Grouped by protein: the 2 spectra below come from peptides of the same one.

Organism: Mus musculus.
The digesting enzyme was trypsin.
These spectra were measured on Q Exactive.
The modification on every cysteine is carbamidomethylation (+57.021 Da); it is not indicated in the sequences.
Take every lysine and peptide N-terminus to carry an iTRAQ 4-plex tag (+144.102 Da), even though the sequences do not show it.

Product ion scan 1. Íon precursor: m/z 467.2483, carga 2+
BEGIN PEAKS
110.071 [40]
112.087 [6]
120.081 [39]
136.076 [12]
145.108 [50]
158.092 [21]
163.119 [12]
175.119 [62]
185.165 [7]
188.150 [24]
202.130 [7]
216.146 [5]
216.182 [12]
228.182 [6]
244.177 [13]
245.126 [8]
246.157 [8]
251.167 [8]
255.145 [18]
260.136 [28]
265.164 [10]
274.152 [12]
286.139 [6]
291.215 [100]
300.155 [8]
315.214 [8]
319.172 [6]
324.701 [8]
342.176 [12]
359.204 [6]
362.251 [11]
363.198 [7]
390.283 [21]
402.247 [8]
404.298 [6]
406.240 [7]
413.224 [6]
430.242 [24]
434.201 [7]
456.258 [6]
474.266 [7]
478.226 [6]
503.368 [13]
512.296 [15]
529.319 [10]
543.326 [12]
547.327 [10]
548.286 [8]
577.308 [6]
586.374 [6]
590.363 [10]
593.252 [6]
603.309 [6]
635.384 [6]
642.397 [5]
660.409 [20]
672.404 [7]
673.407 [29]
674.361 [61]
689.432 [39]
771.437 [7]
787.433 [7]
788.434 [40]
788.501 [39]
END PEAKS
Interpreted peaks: 175.119 y1 | 359.204 y3 | 430.242 y4 | 577.308 y5 | 674.361 y6 | 260.136 b1 | 158.092 y1-NH3 | 245.126 y2-NH3 | 342.176 y3-NH3 | 112.087 imm. R-NH3 | 120.081 imm. F | 145.108 cleaved tag
Ranking:
  DPFAPSR (prob. 0.99)

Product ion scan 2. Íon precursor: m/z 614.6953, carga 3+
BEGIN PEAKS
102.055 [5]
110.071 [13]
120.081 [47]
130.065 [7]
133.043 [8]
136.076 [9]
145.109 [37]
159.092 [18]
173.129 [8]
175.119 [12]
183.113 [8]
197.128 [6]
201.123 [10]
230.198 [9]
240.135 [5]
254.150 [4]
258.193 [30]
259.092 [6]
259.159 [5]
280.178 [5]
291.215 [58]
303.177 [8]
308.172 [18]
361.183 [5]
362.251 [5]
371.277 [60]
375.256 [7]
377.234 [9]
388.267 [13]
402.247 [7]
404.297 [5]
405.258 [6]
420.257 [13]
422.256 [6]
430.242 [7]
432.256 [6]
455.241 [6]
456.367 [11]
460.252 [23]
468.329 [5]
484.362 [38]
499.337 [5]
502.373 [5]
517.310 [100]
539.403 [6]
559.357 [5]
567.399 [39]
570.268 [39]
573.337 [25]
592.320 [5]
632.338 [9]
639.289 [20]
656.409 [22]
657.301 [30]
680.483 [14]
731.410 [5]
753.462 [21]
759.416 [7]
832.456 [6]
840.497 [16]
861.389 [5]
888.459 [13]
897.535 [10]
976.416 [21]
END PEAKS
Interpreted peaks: 291.215 y1 | 420.257 y2 | 517.310 y3 | 259.159 y3^2 | 632.338 y4 | 731.410 y5 | 832.456 y6 | 258.193 b1 | 371.277 b2 | 468.329 b3 | 567.399 b4 | 680.483 b5 | 897.535 b7 | 402.247 y2-H2O | 230.198 a1 | 539.403 a4 | 102.055 imm. E | 133.043 imm. C(cam) | 145.109 cleaved tag
Ranking:
  ILPVLCGLTVDPEK (prob. 0.99)

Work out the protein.
N-terminal kinase-like protein (Scyl1, Q9EQC5).

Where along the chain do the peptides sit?
DPFAPSR (478-484), ILPVLCGLTVDPEK (507-520).

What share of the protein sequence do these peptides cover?
They account for 21 of the protein's 806 residues (3%).